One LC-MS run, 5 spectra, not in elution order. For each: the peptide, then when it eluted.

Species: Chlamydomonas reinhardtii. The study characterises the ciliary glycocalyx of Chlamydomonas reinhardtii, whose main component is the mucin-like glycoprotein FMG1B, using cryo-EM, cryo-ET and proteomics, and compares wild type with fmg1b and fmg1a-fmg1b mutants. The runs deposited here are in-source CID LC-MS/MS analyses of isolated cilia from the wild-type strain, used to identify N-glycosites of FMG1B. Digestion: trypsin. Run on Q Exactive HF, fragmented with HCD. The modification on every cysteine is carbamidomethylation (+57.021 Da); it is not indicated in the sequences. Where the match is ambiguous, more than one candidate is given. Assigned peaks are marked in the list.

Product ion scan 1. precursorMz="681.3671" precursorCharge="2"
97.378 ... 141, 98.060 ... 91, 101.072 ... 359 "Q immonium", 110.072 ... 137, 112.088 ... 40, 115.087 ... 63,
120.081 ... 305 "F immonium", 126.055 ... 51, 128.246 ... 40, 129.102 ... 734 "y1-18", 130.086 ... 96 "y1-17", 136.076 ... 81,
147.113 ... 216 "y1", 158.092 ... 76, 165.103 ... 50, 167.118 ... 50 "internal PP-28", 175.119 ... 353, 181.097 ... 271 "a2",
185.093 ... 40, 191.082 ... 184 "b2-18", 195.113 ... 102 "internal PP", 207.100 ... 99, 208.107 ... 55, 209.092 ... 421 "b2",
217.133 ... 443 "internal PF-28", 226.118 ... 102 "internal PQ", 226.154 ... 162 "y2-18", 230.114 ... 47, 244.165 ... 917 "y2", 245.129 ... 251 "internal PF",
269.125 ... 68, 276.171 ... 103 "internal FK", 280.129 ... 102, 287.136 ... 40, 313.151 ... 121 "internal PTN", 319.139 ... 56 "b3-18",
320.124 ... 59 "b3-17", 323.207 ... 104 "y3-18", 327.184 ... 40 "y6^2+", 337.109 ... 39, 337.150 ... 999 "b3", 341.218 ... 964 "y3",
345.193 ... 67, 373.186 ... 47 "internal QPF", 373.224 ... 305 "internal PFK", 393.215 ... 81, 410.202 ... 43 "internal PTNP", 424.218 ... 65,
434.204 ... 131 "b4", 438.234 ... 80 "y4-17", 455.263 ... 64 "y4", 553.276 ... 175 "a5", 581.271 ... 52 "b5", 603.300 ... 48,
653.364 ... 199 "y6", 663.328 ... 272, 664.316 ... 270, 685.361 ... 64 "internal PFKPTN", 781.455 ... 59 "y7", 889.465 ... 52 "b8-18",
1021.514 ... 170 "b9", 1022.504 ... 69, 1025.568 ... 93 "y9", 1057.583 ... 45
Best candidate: (pyro)-QPQPFKPTNPPK 0.99
RT: 78.7 min

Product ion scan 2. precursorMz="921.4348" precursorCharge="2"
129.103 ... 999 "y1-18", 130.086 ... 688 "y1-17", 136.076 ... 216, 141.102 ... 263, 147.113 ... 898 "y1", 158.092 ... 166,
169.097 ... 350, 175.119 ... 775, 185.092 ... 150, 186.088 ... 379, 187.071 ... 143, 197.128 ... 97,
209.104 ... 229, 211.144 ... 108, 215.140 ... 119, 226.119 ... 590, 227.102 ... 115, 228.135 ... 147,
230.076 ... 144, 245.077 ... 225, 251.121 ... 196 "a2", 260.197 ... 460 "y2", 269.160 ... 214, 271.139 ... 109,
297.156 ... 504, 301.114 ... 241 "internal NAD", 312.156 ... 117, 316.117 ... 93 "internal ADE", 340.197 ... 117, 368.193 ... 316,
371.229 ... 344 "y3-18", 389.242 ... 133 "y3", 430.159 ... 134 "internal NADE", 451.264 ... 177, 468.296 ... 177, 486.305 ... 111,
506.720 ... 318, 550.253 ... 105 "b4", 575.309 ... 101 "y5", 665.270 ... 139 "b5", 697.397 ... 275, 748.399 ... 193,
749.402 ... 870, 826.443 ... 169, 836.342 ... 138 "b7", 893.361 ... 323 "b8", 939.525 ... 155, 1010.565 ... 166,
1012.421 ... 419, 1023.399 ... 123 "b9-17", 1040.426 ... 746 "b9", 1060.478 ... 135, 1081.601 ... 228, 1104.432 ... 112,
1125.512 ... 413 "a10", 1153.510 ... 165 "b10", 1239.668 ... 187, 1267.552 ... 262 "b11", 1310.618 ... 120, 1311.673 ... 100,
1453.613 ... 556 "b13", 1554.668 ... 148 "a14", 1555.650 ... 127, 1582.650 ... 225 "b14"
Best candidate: MFDRDGNGFINADELK 0.99
RT: 109.3 min

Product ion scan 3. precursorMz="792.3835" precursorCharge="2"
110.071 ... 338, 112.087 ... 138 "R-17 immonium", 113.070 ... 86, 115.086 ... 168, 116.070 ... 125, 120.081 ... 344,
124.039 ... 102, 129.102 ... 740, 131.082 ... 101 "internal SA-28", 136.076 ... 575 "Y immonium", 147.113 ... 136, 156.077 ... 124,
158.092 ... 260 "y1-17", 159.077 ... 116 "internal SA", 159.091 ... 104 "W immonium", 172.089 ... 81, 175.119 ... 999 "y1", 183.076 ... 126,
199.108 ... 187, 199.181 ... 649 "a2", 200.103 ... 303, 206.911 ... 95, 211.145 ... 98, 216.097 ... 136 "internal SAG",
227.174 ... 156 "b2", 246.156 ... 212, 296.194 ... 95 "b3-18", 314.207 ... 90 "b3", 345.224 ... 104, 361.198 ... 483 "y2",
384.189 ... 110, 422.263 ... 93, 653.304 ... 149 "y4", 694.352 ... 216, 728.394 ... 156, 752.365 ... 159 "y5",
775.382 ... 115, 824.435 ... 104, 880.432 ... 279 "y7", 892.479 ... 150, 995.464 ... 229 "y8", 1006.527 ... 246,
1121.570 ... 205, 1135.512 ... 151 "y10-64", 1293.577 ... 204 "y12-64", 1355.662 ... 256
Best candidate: LISAGM(ox)DGAVYEWR 0.99
RT: 109.3 min

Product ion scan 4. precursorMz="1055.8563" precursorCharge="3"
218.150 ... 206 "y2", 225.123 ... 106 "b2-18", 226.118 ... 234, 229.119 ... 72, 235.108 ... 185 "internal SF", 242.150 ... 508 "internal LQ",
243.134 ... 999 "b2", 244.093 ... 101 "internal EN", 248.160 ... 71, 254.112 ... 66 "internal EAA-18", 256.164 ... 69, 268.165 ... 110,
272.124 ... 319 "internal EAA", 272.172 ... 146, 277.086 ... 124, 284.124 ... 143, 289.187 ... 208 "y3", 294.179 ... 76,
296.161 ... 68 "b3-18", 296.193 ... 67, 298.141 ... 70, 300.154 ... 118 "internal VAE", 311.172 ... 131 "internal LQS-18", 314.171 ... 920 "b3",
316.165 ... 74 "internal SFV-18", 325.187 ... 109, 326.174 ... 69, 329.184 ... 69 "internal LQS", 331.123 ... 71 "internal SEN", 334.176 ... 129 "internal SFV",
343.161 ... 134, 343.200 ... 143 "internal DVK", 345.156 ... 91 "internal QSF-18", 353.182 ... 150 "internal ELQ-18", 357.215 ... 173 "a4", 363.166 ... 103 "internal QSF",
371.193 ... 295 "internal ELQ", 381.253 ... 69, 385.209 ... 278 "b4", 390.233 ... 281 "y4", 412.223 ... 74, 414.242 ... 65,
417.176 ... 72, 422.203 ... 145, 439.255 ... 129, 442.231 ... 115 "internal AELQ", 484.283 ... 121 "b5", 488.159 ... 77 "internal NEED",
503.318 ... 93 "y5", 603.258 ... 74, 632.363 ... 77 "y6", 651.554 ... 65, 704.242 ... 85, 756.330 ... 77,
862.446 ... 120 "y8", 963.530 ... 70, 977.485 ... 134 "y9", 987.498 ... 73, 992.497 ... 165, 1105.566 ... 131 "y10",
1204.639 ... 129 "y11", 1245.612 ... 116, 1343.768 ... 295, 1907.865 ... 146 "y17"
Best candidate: LEAAVAELQSFVSENEEDVKDTEELTAAK 0.99
RT: 169.1 min

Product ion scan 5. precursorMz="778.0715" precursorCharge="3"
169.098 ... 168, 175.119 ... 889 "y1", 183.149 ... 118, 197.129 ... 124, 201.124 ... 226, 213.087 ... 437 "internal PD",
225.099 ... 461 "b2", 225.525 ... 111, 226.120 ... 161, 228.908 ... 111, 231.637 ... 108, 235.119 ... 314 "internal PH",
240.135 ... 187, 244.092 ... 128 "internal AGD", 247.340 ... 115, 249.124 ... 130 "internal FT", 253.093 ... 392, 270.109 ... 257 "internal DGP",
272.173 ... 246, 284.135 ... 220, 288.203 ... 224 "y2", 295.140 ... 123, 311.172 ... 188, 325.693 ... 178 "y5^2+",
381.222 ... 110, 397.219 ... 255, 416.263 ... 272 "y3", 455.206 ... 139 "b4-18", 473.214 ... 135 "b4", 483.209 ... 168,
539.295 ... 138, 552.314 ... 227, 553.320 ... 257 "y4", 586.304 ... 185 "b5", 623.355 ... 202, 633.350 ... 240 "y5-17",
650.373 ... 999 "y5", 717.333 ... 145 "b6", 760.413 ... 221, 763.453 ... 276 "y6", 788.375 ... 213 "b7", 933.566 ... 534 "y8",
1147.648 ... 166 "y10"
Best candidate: HSFTLMAAGDGPDVGLLPHQLR 0.99
RT: 136.7 min